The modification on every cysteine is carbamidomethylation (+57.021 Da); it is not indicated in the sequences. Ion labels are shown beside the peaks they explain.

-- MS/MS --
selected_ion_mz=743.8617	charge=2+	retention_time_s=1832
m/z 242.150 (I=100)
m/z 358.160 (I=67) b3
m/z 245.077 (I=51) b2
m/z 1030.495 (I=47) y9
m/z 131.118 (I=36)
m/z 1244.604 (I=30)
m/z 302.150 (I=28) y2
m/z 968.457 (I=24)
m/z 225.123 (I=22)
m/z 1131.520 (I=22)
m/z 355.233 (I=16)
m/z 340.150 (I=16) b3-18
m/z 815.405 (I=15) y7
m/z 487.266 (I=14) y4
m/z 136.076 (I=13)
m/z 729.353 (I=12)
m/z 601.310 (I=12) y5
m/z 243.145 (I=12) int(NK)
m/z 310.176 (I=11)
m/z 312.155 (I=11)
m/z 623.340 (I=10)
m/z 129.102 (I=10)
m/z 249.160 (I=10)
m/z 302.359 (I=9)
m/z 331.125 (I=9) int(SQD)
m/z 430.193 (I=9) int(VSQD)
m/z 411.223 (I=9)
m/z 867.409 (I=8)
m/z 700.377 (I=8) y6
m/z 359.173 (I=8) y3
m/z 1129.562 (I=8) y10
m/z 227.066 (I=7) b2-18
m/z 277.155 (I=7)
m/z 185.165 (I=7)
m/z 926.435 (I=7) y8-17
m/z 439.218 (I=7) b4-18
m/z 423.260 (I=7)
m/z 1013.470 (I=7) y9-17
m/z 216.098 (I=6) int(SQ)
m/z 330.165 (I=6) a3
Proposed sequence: EDLVSQDVNKGPW
Match probability: 0.99
Modified residues: none; Molecular formula: C65H99N17O23; Calculated mass: 1485.7100 Da; Precursor mass error: -0.8 ppm; Explained intensity: 48%; Bond coverage: 9 of 12; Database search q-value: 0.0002; Protein match: Type 4 apparatus protein DotM (dotM, Q5ZYC7); Organism: Legionella pneumophila; Precursor neutral mass: 1485.709 Da; Residues whose order the peaks leave open: E1-D2, S5-Q6, P12-W13

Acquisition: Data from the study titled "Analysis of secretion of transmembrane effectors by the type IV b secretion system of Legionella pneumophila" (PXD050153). The analysed material came from Legionella pneumophila. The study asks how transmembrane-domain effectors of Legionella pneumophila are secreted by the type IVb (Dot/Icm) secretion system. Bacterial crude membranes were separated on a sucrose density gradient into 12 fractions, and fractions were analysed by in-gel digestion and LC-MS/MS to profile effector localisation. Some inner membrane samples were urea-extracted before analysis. Proteolytic enzyme: trypsin. For these measurements the instrument was Q Exactive and fragmentation was done by HCD.